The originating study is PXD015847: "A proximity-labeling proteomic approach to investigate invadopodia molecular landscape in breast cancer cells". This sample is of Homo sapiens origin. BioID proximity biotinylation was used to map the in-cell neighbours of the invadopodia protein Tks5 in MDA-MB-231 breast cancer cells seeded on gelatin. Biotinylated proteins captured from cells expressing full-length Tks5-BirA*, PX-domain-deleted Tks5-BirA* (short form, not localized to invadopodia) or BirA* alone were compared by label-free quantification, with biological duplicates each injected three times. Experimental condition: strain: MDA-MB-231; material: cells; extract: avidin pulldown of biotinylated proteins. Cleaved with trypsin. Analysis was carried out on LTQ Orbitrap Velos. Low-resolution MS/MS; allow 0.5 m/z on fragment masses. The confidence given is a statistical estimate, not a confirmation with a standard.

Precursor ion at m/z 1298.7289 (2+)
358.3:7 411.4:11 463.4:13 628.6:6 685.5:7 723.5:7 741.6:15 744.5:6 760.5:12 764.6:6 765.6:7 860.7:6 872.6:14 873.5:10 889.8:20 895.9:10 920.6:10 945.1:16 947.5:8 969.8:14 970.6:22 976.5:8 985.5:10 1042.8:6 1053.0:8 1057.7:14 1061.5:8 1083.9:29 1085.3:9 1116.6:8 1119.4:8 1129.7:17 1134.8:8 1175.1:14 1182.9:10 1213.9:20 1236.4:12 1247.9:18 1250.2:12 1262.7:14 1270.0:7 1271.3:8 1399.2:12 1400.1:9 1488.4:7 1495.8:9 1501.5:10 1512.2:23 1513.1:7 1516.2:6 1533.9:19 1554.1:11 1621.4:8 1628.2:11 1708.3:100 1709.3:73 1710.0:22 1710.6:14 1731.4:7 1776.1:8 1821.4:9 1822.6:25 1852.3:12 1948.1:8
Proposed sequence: QNVSSLFLPVIESVNPC(cam)LILVVR
Estimated confidence: good, 90%
Modified residues: carbamidomethylation on C17
Chemical formula: C118H198N30O33S
Calculated mass: 2595.4458 Da
Mass error: -1.0 ppm
Share of listed intensity explained: 42%
Bonds covered: 8 of 22
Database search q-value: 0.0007
Protein match: Probable E3 ubiquitin-protein ligase HERC4 (HERC4, Q5GLZ8)
Order not shown by the fragments: Q1-F7, P9-V10, P16-R23
Peak labels: 411.4 is b4-18, 872.6 is b8-17 or y7, 889.8 is b8, 969.8 is y8 or b9-17, 1057.7 is a10, 1083.9 is y9, 1119.4 is y20-18(2+), 1182.9 is y10, 1270.0 is y11, 1399.2 is y12, 1400.1 is y12+i, 1512.2 is y13, 1513.1 is y13+i, 1628.2 is b15, 1708.3 is y15, 1709.3 is y15+i, 1821.4 is y16